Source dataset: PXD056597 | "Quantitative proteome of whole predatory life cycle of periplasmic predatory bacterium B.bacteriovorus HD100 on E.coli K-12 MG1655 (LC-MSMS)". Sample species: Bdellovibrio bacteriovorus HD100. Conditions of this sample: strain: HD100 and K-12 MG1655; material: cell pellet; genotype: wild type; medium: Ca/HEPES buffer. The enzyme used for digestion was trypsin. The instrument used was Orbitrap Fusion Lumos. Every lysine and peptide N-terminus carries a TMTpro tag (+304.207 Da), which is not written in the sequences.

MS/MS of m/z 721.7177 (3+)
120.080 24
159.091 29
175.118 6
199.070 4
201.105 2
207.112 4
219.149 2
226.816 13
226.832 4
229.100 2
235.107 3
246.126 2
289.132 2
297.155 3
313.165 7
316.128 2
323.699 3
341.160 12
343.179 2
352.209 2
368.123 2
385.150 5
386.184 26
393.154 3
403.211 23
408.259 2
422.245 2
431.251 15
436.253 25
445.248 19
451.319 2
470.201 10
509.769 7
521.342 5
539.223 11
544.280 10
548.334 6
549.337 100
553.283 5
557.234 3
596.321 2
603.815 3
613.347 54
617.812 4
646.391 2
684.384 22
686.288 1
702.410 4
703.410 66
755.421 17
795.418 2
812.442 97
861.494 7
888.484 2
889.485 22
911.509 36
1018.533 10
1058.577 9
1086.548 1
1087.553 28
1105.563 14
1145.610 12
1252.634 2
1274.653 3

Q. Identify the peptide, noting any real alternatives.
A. MLPGWESFVGAAPIPMR - almost certain

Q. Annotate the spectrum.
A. 549.337 is b2+ | 812.442 is y8+ | 703.410 is b4+ | 613.347 is y5+ | 911.509 is y9+ | 159.091 is imm W | 1087.553 is b7-H2O+ | 386.184 is y3-NH3+ | 436.253 is b1+ | 120.080 is imm F | 403.211 is y3+ | 889.485 is b5+ | 684.384 is y6+ | 755.421 is y7+ | 1105.563 is b7+ | 341.160 is internal PGW | 1145.610 is y11+ | 1018.533 is b6+ | 470.201 is internal PGWE | 1058.577 is y10+ | 861.494 is a5+ | 175.118 is y1+ | 521.342 is a2+ | 207.112 is internal SF-CO | 235.107 is internal SF | 1274.653 is y12+ | 557.234 is internal PGWES | 297.155 is internal GAAP | 1252.634 is b8+ | 408.259 is a1+ | 229.100 is internal PM | 596.321 is y5-NH3+ | 316.128 is internal WE | 646.391 is b3+ | 795.418 is y8-NH3+ | 201.105 is internal PM-CO | 289.132 is y2-NH3+